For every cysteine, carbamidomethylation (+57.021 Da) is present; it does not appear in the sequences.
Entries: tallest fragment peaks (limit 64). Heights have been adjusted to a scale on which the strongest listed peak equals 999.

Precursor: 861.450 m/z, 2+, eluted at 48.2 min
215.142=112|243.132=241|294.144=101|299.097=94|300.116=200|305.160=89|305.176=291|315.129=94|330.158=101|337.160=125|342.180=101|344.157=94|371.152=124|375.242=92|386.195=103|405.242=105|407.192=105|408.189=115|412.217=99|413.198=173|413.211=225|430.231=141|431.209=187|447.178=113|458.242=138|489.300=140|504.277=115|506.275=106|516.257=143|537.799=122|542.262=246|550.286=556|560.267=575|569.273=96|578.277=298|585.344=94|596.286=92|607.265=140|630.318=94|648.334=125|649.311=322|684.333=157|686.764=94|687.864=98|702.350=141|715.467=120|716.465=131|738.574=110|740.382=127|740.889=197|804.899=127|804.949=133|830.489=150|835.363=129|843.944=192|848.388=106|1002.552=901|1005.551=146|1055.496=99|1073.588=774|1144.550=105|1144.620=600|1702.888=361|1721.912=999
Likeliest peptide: LQ(deam)STFAAGDDILALSAK
Confidence: 0.99
Elemental formula: C76H124N18O27 | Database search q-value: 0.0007 | Source protein: TonB-dependent receptor (CCNA_02048, A0A0H3C9P0) | Residues: 67-83 | Neutral mass: 1720.885 Da | Order not shown by the fragments: G8-D9, A13-L14, S15-K17
Marked peaks:
215.142=112 = a2|243.132=241 = b2|294.144=101 = n/a|299.097=94 = n/a|300.116=200 = n/a|305.160=89 = n/a|305.176=291 = y3|315.129=94 = AAGD internal|330.158=101 = b3|337.160=125 = n/a|342.180=101 = n/a|344.157=94 = n/a|371.152=124 = n/a|375.242=92 = n/a|386.195=103 = n/a|405.242=105 = n/a|407.192=105 = STFA internal|408.189=115 = n/a|412.217=99 = n/a|413.198=173 = b4-H2O|413.211=225 = n/a|430.231=141 = n/a|431.209=187 = b4|447.178=113 = n/a|458.242=138 = n/a|489.300=140 = y5|504.277=115 = n/a|506.275=106 = n/a|516.257=143 = n/a|537.799=122 = n/a|542.262=246 = n/a|550.286=556 = a5|560.267=575 = b5-H2O|569.273=96 = n/a|578.277=298 = b5|585.344=94 = n/a|596.286=92 = n/a|607.265=140 = n/a|630.318=94 = n/a|648.334=125 = n/a|649.311=322 = b6|684.333=157 = n/a|686.764=94 = n/a|687.864=98 = y14-H2O²⁺|702.350=141 = b7-H2O|715.467=120 = y7|716.465=131 = n/a|738.574=110 = n/a|740.382=127 = y15²⁺|740.889=197 = y15²⁺ M+1|804.899=127 = y16²⁺|804.949=133 = n/a|830.489=150 = y8|835.363=129 = n/a|843.944=192 = n/a|848.388=106 = n/a|1002.552=901 = y10|1005.551=146 = n/a|1055.496=99 = n/a|1073.588=774 = y11|1144.550=105 = n/a|1144.620=600 = y12|1702.888=361 = n/a|1721.912=999 = n/a

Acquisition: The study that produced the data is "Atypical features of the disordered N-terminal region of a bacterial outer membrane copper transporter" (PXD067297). In terms of species, the sample is from Caulobacter vibrioides NA1000. Conditions of this sample: strain: NA1000; medium: PYE. Proteins were subjected to digestion with trypsin. Instrument for these spectra: timsTOF Pro.